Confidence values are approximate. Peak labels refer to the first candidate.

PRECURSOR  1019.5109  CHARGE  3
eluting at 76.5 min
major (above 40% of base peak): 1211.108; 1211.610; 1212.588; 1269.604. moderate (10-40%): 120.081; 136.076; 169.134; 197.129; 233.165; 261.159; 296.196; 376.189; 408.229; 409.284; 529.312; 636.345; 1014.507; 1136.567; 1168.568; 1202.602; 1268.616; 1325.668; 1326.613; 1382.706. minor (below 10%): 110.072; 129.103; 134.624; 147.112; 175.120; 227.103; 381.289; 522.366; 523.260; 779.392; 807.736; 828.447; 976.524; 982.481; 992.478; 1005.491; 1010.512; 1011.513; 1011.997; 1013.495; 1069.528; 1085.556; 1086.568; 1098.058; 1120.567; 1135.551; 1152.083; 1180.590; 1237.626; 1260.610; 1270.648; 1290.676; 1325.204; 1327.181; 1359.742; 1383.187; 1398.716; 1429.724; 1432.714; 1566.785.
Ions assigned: 175.120: y1 +R, 529.312: y5, 828.447: y8 +GIE, 1085.556: y10 +QE, 1429.724: y13 +C(+57.02)AL, 1566.785: y14 +H, 1005.491: y18(2+), 1069.528: y20(2+) +GA, 1098.058: y21(2+) +G, 1211.108: y23(2+) +PE, 1268.616: y24(2+) +D, 261.159: b2 +LF, 408.229: b3 +F, 636.345: b5 +LD, 1202.602: y23-NH3(2+), 1432.714: b27-H2O(2+), 233.165: a2, 1013.495: parent-H2O(3+), 376.189: internal-FLD, 523.260: internal-FFLD, 110.072: imm(H), 120.081: imm(F), 1086.568: y10 13C, 1211.610: y23(2+) 13C
Candidate sequences:
- LFFLDPEGGAQTTLHC(+57.02)ALQEGIEPLSGR: 0.90
Mods: carbamidomethylation on C16; Elemental formula: C135H210N36O43S; Monoisotopic mass: 3055.5073 Da; Error: +1.2 ppm; Neutral mass: 3055.511 Da; Residues the ladder does not order: L1-F2, P6-E7, G9-A10, Q11-L14, C16-L18, Q19-E20, G21-E23, P24-G27

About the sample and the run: Taxon: Scophthalmus maximus. Experimental condition: material: liver lipid droplets; time: 48 hours post-injection; treatment: PBS injection (control). The protease used was trypsin. The measurements used Q Exactive HF as the mass spectrometer and HCD for fragmentation.